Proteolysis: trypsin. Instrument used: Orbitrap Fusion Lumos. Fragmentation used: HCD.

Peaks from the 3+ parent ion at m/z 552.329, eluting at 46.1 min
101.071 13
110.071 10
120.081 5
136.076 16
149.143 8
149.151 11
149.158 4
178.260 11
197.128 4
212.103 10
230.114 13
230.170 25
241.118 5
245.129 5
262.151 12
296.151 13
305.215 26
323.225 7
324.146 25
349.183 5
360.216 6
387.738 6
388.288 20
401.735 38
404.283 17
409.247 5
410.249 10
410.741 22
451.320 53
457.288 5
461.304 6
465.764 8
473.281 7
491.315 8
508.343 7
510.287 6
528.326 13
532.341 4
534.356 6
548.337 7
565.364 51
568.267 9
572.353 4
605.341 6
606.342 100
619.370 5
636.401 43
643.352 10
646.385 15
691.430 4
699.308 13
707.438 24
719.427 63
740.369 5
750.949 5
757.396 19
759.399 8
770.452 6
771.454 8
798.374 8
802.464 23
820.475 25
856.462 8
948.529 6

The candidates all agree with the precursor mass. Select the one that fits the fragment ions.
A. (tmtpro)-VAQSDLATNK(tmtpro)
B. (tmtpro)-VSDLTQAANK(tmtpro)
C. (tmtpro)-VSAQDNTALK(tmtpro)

Which one? B, (tmtpro)-VSDLTQAANK(tmtpro). Matched fragment ions of the b and y series: 3 for A, 10 for B and 3 for C.

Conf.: confident, 99%
Ions assigned:
y1	451.320
y2	565.364
y3	636.401
y4	707.438
b1	404.283
b2	491.315
b3	606.342
b4	719.427
b5	820.475
b6	948.529
y2-NH3	548.337
y3-NH3	619.370
b5-H2O	802.464
a4	691.430
TQ-H2O internal	212.103
TQ internal	230.114
imm. Q	101.071
cleaved tag	305.215